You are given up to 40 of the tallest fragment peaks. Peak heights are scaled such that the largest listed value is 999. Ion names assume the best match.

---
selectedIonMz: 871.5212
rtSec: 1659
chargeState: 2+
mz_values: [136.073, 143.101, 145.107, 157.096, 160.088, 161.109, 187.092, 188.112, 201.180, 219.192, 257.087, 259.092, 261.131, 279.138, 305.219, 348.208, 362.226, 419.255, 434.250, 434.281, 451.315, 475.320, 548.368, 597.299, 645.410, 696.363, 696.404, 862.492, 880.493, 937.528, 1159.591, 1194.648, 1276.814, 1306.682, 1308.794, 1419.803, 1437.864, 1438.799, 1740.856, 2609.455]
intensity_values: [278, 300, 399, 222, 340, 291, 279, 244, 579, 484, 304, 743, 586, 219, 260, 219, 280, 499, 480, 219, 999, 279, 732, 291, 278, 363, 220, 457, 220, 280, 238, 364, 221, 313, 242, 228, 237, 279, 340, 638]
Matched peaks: {"136.07": "Imm-Y", "434.25": "b1", "434.28": "y1-NH3", "451.32": "y1", "548.37": "y2", "862.49": "y5", "880.49": "b5", "937.53": "b6", "1194.65": "b8"}
Candidates, best first:
1. [iTRAQ8plex]-EYVIAGWAPK[iTRAQ8plex] (confidence 99%)
Modified residues: an iTRAQ 8-plex tag on the N-terminus and an iTRAQ 8-plex tag on K10 | Formula: C69[13C]14H128N18[15N]2O20 | Matched intensity: 28% | Bond coverage: 5 of 9

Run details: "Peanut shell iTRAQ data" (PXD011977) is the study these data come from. Material from Arachis hypogaea was analysed. Experimental condition: run type: fraction series; material: shell; extract: high-pH reversed-phase peptide fraction; itraq channels: mixed treatment conditions. Peptides were generated by digestion with trypsin. The data come from TripleTOF 5600.